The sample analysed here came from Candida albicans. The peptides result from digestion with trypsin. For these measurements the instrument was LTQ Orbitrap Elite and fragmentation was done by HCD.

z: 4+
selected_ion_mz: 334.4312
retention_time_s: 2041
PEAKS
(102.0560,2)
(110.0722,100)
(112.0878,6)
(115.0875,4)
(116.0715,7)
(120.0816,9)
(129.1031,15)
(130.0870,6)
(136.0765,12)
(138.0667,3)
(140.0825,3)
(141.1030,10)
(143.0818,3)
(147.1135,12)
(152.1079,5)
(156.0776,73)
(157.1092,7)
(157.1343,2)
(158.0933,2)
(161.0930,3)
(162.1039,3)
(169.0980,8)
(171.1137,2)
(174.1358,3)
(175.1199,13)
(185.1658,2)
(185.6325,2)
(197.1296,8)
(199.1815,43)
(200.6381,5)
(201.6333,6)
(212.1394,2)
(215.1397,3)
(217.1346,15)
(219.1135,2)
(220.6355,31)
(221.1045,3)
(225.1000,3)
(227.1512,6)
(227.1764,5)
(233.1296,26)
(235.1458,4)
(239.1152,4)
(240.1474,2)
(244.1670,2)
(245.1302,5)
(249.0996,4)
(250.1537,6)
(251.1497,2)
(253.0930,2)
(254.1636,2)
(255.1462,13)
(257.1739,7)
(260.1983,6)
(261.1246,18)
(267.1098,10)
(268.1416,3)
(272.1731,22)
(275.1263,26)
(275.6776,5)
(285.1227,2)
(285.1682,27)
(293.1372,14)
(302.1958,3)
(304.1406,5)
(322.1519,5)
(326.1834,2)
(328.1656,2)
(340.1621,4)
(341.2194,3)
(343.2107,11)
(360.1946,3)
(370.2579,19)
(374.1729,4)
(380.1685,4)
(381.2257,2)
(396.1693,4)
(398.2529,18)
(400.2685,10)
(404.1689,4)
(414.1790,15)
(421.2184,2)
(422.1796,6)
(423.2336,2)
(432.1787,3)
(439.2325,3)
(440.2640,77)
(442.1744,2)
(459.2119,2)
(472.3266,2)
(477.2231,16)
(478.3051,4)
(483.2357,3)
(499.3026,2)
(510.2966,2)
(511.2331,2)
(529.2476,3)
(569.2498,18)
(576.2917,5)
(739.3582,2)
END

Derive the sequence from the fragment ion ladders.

The precursor at m/z 334.4312, charge 4+, has a neutral mass of 1333.696 Da.

The y ions, taken from the C-terminus, build up from water plus a proton (19.018):
y1 156.0776: +137.0598 = H
y2 293.1372: +137.0596 = H
y3 380.1685: +87.0313 = S
y4 477.2231: +97.0546 = P
y5 576.2917: +99.0686 = V
y6 739.3582: +163.0665 = Y
MH+ exceeds the last y ion by 595.34, corresponding to a stretch of undetermined residues

b ladder (N-terminus first), start = proton (1.007):
b2 285.1682: +284.1609 = a gap that could be Q + R
b3 398.2529: +113.0847 = L/I
b4 499.3026: +101.0497 = T

Given the precursor mass, the b ion at 499.3026 and the y ion at 739.3582 break bonds that are 97.05 apart: P

So far the sequence reads {284.1609}LTPYVPSHH, with masses in place of the unread parts. I and L are not distinguished.

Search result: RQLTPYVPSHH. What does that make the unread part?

284.1609 Da is RQ, whose residues add up to 284.160.
Total: 1333.689 Da calculated, 1333.696 Da from the precursor.

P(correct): 99%
Assigned peaks: 110.07: Imm-H | 112.09: Imm-R-NH3 | 136.08: Imm-Y | 138.07: y1-H2O | 156.08: y1 | 239.12: y4++ | 250.15: b4++ | 257.17: a2 | 268.14: b2-NH3 | 275.13: y2-H2O | 285.17: b2 | 293.14: y2 | 304.14: int(PSH-H2O) | 322.15: int(PSH) | 360.19: int(PYV) | 370.26: a3 | 380.17: y3 | 381.23: b3-NH3 | 398.25: b3 | 421.22: int(VPSH) | 459.21: y4-H2O | 477.22: y4 | 499.30: b4 | 576.29: y5 | 739.36: y6